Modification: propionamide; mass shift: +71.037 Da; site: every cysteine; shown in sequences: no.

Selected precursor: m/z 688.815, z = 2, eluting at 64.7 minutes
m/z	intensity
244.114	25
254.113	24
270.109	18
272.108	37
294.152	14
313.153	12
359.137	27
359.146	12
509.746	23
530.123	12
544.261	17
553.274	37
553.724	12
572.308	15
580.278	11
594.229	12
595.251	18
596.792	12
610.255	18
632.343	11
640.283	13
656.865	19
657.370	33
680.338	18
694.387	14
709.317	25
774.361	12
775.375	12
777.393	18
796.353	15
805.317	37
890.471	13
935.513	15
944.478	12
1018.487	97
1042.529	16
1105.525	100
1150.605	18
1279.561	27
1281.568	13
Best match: PCSPFSDYVYK [secure, 99%]
Modifications: only the fixed ones; Monoisotopic mass: 1375.6118 Da; Share of listed intensity explained: 51%; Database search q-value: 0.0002; Taxon: Homo sapiens; Observed mass: 1375.615 Da; Order not fixed by the main ion series: P4-F5, S6-D7, Y8-K11
Fragment ions:
244.114	25	a2
254.113	24	?
270.109	18	?
272.108	37	b2
294.152	14	?
313.153	12	?
359.137	27	b3
359.146	12	?
509.746	23	y8^2
530.123	12	?
544.261	17	y9-H2O^2
553.274	37	?
553.724	12	?
572.308	15	y4
580.278	11	?
594.229	12	?
595.251	18	?
596.792	12	?
610.255	18	?
632.343	11	?
640.283	13	y10^2
656.865	19	?
657.370	33	?
680.338	18	?
694.387	14	?
709.317	25	int PFSDYV
774.361	12	y6
775.375	12	?
777.393	18	?
796.353	15	?
805.317	37	b7
890.471	13	?
935.513	15	?
944.478	12	?
1018.487	97	y8
1042.529	16	?
1105.525	100	y9
1150.605	18	?
1279.561	27	y10
1281.568	13	?

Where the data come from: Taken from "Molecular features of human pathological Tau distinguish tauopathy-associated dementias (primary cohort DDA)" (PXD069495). The sample was taken from Homo sapiens. Cortex homogenised, sarkosyl-insoluble fraction isolated by ultracentrifugation, FASP trypsin digestion with acrylamide alkylation, C18 desalting; nanoElute C18 90 min gradient on timsTOF Pro in DDA-PASEF mode. Experimental condition: material: cerebral cortex; clinical group: chronic traumatic encephalopathy; extract: sarkosyl-insoluble fraction. Digested with trypsin. These spectra were measured on timsTOF Pro.